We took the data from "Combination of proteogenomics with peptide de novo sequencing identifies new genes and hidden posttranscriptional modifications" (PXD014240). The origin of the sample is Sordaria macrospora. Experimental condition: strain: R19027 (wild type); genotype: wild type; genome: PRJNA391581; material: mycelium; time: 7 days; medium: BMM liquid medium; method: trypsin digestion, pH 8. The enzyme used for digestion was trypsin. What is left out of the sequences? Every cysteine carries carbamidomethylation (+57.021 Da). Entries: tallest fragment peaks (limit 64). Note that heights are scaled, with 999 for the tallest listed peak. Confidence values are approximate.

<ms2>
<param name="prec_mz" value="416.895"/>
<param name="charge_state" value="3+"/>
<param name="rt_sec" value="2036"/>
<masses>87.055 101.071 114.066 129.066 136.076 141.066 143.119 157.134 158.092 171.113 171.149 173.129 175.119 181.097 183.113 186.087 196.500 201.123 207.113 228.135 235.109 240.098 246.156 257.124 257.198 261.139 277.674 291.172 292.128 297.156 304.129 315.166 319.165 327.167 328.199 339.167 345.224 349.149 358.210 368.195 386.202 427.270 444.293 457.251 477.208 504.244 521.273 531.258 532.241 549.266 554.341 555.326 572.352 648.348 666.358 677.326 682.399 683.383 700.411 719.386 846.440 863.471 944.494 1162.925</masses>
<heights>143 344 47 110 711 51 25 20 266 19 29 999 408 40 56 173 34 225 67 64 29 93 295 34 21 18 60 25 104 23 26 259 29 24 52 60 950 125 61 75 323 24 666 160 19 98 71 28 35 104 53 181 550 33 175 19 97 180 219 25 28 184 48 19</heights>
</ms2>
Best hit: SLNAYQQVVAR
Probability: 99%
Calculated mass: 1247.6622 Da; Matched intensity: 85%; Cleavages seen: 9 of 10; Protein: glutamine--fructose-6-phosphate transaminase (isomerizing) (SMACR_00314, A0A8S9A5X9); Measured neutral mass: 1247.663 Da; Residues the ladder does not order: S1-L2
Peak labels:
imm N: 87.055
imm Q: 101.071
imm Y: 136.076
int VA-CO: 143.119
y1-NH3: 158.092
int VA: 171.113
a2: 173.129
y1: 175.119
b2-H2O: 183.113
int NA: 186.087
b2: 201.123
int AY-CO: 207.113
int LN: 228.135
int AY: 235.109
y2: 246.156
int QQ: 257.124
int YQ: 292.128
b3-H2O: 297.156
b3: 315.166
y3-NH3: 328.199
y3: 345.224
int NAY: 349.149
a4: 358.210
b4-H2O: 368.195
b4: 386.202
y4-NH3: 427.270
y4: 444.293
int NAYQ: 477.208
a5: 521.273
b5-H2O: 531.258
b5-NH3: 532.241
b5: 549.266
y5-NH3: 555.326
y5: 572.352
b6: 677.326
y6-NH3: 683.383
y6: 700.411
y7-NH3: 846.440
y7: 863.471